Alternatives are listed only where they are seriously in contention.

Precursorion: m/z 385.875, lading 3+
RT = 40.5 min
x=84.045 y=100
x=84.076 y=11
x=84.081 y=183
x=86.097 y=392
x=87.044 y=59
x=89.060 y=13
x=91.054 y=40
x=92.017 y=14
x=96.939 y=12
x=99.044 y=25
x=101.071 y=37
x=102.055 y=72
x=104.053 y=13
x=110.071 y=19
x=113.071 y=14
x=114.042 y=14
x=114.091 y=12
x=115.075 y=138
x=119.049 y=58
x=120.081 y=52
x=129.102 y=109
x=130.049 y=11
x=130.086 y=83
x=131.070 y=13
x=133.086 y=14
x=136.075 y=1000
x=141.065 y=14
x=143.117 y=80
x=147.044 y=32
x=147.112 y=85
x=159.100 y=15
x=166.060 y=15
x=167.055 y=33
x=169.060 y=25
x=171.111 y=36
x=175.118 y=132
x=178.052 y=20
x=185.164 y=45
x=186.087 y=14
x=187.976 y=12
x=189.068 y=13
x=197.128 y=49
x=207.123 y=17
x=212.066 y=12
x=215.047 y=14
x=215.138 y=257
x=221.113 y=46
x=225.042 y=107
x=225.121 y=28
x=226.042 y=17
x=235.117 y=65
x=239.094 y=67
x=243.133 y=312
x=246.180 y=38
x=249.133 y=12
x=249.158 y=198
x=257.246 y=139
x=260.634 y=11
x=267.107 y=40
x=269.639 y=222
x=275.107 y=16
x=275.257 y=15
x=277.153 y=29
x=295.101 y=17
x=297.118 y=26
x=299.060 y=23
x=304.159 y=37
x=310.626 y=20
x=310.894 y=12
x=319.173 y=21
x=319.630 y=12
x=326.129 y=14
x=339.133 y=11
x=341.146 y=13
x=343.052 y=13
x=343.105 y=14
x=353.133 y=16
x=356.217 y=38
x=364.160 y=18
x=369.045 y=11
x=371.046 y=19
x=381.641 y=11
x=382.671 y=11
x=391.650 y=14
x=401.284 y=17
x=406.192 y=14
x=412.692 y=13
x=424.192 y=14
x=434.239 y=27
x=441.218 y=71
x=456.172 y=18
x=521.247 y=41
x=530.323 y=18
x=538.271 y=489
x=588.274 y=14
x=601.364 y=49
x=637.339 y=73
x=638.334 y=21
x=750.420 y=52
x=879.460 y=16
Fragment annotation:
175.118,y1 +R
304.159,y2 +E
441.218,y3 +H
221.113,y3^2
538.271,y4 +P
269.639,y4^2
637.339,y5 +V
319.173,y5^2
750.420,y6 +L
879.460,y7 +E
277.153,b2 +YL
406.192,b3 +E
424.192,y3-17
521.247,y4-17
260.634,y4-18^2
249.158,a2
197.128,internal VP
207.123,internal PH-28
215.138,internal LE-28
225.121,internal LE-18
235.117,internal PH
243.133,internal LE
267.107,internal HE
356.217,internal LEL
364.160,internal PHE
84.045,immonium E-18
86.097,immonium L/I
102.055,immonium E
110.071,immonium H
136.075,immonium Y
Hits: {"YLELVPHER": 0.99}
Modified residues: none
Bond coverage: 7 of 8
Protein: Activator of Hsp90 ATPase 1 family protein (NITMOv2_1380, A0A0K2GB41)
Stretches of unproven order: Y1-L2

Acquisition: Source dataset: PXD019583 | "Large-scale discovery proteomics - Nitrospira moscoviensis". Taxon: Nitrospira moscoviensis. Sample conditions: run type: fraction series; strain: M-1; genome: NZ_CP011801.1; material: cells; medium: NOB mineral salts medium with nitrite; setting: membrane bioreactor, steady state; extract: soluble protein fraction, high pH reversed-phase fractionated; fraction: high pH fraction 3. The protease used was trypsin. The spectra were recorded on Q Exactive.